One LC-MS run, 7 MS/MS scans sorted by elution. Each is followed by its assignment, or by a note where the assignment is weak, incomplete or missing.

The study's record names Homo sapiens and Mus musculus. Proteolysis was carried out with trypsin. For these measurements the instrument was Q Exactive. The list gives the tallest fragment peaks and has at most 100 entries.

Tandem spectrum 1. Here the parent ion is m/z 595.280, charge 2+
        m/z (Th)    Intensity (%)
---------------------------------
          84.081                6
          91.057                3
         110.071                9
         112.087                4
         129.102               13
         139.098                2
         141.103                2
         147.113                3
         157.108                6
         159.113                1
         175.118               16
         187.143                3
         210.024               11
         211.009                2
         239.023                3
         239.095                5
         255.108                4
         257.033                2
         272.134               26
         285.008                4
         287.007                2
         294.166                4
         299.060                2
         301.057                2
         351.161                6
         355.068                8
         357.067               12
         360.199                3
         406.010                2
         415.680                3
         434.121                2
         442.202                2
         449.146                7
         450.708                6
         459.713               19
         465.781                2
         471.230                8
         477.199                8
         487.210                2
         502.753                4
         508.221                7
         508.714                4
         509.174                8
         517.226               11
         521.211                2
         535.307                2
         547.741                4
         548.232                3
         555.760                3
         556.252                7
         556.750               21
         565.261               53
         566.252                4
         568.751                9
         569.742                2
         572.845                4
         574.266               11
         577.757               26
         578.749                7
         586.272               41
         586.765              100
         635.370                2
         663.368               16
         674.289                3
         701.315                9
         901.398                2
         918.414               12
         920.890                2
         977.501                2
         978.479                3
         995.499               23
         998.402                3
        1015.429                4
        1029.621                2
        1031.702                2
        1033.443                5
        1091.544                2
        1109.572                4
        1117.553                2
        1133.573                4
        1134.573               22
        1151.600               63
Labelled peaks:
- H immonium, 110.071
- R-NH3 immonium, 112.087
- y(1)-H2O, 157.108
- y(1), 175.118
- y(2)-NH3, 272.134
- b(2), 294.166
- y(3), 360.199
- b(6)^2, 415.680
- b(8)^2, 508.221
- y(8)-NH3^2, 508.714
- y(4)-H2O, 509.174
- y(8)^2, 517.226
- b(4), 535.307
- precursor-H2O^2, 586.272
- precursor-NH3^2, 586.765
- a(5), 635.370
- b(5), 663.368
- b(7), 901.398
- b(8)-NH3, 998.402
- b(8), 1015.429
- y(8), 1033.443
Best hit: RHQLQEANR plus a calcium ion in place of two protons (+37.947 Da), site not determined
How sure: strong, 90%
Protein's organism: Mus musculus

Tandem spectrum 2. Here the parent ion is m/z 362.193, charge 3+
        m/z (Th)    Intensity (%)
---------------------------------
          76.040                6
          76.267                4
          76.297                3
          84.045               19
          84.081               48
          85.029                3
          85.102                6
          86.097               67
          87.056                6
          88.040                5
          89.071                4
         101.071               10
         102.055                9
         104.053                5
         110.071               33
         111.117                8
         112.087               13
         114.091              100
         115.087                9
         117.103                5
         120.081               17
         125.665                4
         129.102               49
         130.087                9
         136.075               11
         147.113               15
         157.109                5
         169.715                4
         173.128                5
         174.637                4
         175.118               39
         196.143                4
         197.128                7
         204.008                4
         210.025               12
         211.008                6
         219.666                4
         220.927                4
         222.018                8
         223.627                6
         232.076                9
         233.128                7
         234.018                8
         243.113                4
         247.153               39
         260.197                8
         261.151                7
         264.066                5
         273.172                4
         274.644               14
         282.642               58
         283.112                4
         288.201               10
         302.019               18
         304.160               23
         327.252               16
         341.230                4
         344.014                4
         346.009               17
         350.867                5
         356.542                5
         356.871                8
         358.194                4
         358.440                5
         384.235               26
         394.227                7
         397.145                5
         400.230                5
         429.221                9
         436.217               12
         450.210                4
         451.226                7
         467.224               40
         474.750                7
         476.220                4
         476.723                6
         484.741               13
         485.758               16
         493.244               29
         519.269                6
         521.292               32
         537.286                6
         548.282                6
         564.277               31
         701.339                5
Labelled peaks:
- E-H2O immonium, 84.045
- Q immonium, 101.071
- E immonium, 102.055
- H immonium, 110.071
- R-NH3 immonium, 112.087
- F immonium, 120.081
- y(1)-H2O, 157.109
- y(1), 175.118
- b(4)^2, 261.151
- y(4)^2, 282.642
- y(2), 304.160
- b(3), 384.235
- y(6)^2, 429.221
- y(3), 451.226
- y(7)-NH3^2, 484.741
- y(7)^2, 493.244
- b(4), 521.292
- y(4), 564.277
- y(5), 701.339
Best hit: VQRHP(+15.99)FER
How sure: weak, 60%
Could also be: VQRH(+15.99)PFER [very weak, 10%]
Too few site-determining ions to place the modification firmly.

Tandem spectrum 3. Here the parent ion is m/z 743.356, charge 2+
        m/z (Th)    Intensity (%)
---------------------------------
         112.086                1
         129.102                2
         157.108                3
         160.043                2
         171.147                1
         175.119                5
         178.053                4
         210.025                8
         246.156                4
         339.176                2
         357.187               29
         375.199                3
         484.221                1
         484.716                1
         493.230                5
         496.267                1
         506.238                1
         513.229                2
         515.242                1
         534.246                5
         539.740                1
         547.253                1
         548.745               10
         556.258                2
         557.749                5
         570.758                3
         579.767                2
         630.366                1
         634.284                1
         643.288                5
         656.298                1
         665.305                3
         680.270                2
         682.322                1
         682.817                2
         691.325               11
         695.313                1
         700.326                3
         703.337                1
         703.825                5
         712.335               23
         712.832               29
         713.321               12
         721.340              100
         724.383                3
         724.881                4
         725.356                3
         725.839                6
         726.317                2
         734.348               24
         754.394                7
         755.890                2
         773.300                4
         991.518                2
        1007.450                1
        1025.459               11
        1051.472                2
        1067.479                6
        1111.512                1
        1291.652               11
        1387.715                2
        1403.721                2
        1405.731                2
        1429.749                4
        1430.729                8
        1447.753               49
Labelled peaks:
- R-NH3 immonium, 112.086
- y(1)-H2O, 157.108
- a(2), 171.147
- y(1), 175.119
- y(2), 246.156
- y(3)-H2O, 357.187
- y(3), 375.199
- y(8)^2, 496.267
- b(9)-H2O^2, 547.253
- b(9)^2, 556.258
- y(5), 630.366
- b(11)^2, 656.298
- precursor-H2O^2, 734.348
- b(9), 1111.512
Best hit: VVEEPYTVREAR plus a calcium ion in place of two protons (+37.947 Da), site not determined
How sure: weak, 40%

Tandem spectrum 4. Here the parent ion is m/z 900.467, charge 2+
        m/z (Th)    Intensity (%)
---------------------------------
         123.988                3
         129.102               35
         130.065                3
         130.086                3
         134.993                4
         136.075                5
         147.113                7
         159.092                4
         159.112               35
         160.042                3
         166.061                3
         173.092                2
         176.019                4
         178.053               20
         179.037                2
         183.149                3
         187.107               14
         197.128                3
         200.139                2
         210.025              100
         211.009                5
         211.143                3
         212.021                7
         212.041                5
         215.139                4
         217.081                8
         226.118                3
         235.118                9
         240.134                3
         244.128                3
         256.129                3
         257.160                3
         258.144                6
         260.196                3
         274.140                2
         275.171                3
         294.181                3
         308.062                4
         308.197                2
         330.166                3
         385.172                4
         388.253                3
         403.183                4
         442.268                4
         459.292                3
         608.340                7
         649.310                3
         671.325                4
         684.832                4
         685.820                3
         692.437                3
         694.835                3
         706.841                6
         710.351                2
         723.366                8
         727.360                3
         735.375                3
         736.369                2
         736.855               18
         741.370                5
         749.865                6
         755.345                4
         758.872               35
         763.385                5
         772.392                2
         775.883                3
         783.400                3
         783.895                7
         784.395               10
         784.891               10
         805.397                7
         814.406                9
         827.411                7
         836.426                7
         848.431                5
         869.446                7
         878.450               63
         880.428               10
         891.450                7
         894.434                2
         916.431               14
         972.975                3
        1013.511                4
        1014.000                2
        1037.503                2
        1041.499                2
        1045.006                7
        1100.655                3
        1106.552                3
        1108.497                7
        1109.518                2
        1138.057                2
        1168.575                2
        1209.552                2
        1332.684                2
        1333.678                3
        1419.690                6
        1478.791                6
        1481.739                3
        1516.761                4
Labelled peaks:
- y(1)-H2O, 129.102
- y(1)-NH3, 130.086
- y(1), 147.113
- y(2)-H2O, 257.160
- y(2)-NH3, 258.144
- y(2), 275.171
- y(3), 388.253
- y(4)-NH3, 442.268
- y(4), 459.292
- b(7), 692.437
- y(12)^2, 710.351
- y(13)-H2O^2, 749.865
- y(13)^2, 758.872
- y(7)-NH3, 827.411
- precursor-H2O^2, 891.450
- y(9), 1108.497
- y(10), 1209.552
- y(12), 1419.690
- y(13), 1516.761
Best hit: LGLPPLTPEQQEALQK plus a potassium ion in place of a proton (+37.956 Da), site not determined
How sure: weak, 40%

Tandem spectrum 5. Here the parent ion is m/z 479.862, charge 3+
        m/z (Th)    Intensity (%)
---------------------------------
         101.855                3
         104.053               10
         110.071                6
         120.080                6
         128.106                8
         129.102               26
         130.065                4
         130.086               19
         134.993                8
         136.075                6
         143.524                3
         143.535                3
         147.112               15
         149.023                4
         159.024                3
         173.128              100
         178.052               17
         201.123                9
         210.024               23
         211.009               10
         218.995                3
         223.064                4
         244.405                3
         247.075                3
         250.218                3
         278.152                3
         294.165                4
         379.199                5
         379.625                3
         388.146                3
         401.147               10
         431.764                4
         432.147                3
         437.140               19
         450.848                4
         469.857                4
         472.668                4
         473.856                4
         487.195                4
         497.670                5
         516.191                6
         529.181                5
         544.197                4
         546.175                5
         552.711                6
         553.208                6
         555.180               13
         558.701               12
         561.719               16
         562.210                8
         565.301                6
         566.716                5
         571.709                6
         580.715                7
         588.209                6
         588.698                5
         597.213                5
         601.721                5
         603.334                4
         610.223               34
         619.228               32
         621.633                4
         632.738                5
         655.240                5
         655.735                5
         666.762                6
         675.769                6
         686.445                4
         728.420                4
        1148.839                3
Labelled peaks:
- M immonium, 104.053
- y(1)-H2O, 129.102
- y(1)-NH3, 130.086
- y(1), 147.112
- a(2), 173.128
- b(2), 201.123
- DM internal, 247.075
- y(2), 278.152
- y(3), 379.199
- y(11)^3, 450.848
- precursor-H2O^3, 473.856
- y(8)-H2O^2, 487.195
- y(9)-H2O^2, 552.711
- y(9)-NH3^2, 553.208
- y(9)^2, 561.719
- y(5), 565.301
- y(10)-H2O^2, 610.223
- y(10)^2, 619.228
- y(11)-H2O^2, 666.762
- y(11)^2, 675.769
Best hit: SIDMSWDSVTMK with a calcium ion in place of two protons (+37.947 Da) (unlocalised)
How sure: strong, 90%

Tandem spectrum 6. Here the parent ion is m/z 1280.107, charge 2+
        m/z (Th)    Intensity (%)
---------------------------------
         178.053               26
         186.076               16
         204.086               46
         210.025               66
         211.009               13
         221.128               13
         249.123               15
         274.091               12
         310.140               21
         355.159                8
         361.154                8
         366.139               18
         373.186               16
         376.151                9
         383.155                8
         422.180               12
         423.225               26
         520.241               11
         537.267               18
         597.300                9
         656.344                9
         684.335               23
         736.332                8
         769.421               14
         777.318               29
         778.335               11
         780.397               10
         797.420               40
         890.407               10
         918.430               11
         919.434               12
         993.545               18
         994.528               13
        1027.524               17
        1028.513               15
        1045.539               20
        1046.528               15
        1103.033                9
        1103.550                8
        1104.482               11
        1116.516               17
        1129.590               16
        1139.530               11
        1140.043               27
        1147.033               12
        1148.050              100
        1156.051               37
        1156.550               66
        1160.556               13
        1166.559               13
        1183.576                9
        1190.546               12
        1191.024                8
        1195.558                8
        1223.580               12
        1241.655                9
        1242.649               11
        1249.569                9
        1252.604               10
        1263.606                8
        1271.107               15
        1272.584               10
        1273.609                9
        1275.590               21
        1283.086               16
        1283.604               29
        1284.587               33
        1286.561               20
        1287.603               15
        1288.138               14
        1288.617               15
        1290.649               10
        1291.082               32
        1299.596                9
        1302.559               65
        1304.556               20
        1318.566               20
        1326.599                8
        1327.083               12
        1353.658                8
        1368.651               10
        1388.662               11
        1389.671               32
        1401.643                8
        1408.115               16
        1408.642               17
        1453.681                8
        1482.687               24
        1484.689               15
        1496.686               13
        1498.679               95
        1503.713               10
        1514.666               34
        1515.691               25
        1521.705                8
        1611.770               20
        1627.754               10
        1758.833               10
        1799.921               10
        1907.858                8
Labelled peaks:
- a(2), 221.128
- b(2), 249.123
- y(3), 422.180
- y(6), 777.318
- y(7), 890.407
- y(20)-H2O^2, 1147.033
- y(20)^2, 1156.051
- y(20)^2 M+1, 1156.550
- precursor-H2O^2, 1271.107
- y(11), 1302.559
- y(13), 1498.679
- y(14), 1611.770
- y(15), 1758.833
Best hit: TFP(+15.99)PDLNFLPVPGEELPEEC(+57.02)SR
How sure: very weak, 15%
Could also be: TFPP(+15.99)DLNFLPVPGEELPEEC(+57.02)SR [very weak, 15%]; TFPPDLNFLP(+15.99)VPGEELPEEC(+57.02)SR [very weak, 5%]
Too few site-determining ions to place the modification firmly.

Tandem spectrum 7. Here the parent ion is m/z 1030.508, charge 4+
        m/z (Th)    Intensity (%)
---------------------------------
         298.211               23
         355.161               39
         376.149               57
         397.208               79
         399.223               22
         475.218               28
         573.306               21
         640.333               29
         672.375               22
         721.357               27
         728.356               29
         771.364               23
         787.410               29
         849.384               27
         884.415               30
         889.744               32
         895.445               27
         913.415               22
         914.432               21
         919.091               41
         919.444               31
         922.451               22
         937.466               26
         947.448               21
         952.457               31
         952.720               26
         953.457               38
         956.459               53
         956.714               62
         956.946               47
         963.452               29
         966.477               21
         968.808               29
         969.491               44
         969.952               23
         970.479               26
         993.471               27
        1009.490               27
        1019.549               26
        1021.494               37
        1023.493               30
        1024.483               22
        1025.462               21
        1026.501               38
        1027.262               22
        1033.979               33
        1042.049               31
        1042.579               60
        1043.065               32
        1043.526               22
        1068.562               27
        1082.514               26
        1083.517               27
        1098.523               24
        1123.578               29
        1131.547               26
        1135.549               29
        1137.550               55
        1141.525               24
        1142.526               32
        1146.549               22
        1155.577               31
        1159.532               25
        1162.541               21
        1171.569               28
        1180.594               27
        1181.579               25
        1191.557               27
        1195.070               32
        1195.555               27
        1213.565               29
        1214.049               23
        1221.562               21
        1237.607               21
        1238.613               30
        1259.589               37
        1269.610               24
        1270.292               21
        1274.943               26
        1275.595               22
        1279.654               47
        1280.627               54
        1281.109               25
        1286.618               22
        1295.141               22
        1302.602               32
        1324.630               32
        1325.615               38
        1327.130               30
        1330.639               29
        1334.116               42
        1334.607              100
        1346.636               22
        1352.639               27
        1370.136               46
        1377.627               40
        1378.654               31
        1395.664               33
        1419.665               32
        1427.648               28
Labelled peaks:
- b(3), 298.211
- y(12)-H2O^2, 771.364
- y(21)^3, 889.744
- y(15)^2, 969.952
- y(16)-NH3^2, 1025.462
- y(16)^2, 1033.979
- y(17)^2, 1083.517
- y(28)^3, 1142.526
- y(19)^2, 1221.562
- y(21)-NH3^2, 1325.615
- y(21)^2, 1334.116
- y(21)^2 M+1, 1334.607
- y(22)^2, 1377.627
Best hit: ILAPGIEPFSLQVSPQEM(+15.99)VQEIHQVLMDREDTC(+57.02)HR
How sure: very weak, 35%